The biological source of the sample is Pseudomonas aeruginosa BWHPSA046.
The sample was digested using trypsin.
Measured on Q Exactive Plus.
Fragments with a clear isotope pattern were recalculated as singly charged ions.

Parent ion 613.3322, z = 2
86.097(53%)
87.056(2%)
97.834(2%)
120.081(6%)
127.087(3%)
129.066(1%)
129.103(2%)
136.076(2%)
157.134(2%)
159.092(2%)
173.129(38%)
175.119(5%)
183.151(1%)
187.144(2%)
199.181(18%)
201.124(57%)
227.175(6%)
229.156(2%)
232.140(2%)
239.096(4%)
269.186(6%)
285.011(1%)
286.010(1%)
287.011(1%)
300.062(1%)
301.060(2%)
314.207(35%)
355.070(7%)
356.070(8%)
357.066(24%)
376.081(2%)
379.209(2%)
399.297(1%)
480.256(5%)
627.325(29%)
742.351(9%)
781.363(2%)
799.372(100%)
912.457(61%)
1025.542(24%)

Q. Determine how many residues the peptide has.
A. Length: 11 residues.

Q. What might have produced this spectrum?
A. SLLIGDFTFGR
Est. probability: 99%

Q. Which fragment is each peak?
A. 175.119 y1, 232.140 y2, 379.209 y3, 480.256 y4, 627.325 y5, 742.351 y6, 799.372 y7, 912.457 y8, 1025.542 y9, 201.124 b2, 314.207 b3, 781.363 y7-H2O, 173.129 a2, 199.181 int. LL-CO, 227.175 int. LL, 86.097 L/I immonium, 120.081 F immonium

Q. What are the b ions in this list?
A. b2 and b3.

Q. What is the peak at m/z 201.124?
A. Peak m/z 201.124 -> b2: the first 2 residues (SL), charge 1+.

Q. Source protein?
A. Uric acid oxidase (uriA, A0A0B4N4Y1), residues 158 to 168; the same sequence is also encoded elsewhere (other genes: 3).